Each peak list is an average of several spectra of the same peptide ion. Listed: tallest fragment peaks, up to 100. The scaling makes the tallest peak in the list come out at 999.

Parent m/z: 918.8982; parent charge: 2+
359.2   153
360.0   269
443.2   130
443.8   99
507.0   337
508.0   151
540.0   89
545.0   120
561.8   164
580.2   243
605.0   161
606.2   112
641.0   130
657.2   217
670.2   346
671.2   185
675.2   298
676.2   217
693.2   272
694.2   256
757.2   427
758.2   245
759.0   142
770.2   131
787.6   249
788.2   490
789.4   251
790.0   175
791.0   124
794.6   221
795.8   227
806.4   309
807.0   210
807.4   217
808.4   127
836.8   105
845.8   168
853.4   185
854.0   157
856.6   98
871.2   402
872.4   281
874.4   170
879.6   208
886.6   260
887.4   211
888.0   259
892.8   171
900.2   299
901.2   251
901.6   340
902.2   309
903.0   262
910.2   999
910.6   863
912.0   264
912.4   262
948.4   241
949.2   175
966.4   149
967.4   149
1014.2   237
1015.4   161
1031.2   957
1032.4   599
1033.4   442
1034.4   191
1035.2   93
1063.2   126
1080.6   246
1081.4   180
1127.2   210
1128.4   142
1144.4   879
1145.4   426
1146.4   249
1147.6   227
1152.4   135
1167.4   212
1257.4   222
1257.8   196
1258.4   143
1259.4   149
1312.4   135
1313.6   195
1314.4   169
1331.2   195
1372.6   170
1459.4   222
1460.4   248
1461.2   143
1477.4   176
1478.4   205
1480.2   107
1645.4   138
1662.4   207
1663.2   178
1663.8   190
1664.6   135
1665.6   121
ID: FTESDIIC(+57.02)NSYM(+15.99)ANR (confidence 99%)
Calculated mass: 1835.7818 Da
Taxon: Danio rerio
Residues whose order the peaks leave open: F1-S4, A13-N14
Fragment ions:
507.0 y4
670.2 y5
757.2 y6
871.2 y7
1031.2 y8
1144.4 y9
1257.4 y10
1372.6 y11
580.2 b5
693.2 b6
806.4 b7
966.4 b8
1167.4 b10
1477.4 b12
1662.4 b14
675.2 b6-H2O
788.2 b7-H2O
1312.4 b11-H2O
1460.4 b12-NH3
360.0 y3 or b3-H2O
1459.4 y12 or b12-H2O
910.2 prec-H2O++
910.6 prec-NH3++
508.0 y4 M+1
671.2 y5 M+1
758.2 y6 M+1
1145.4 y9 M+1

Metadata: Derived from Danio rerio. Spectra were acquired by CID fragmentation. Fragment tolerance: 0.5 m/z.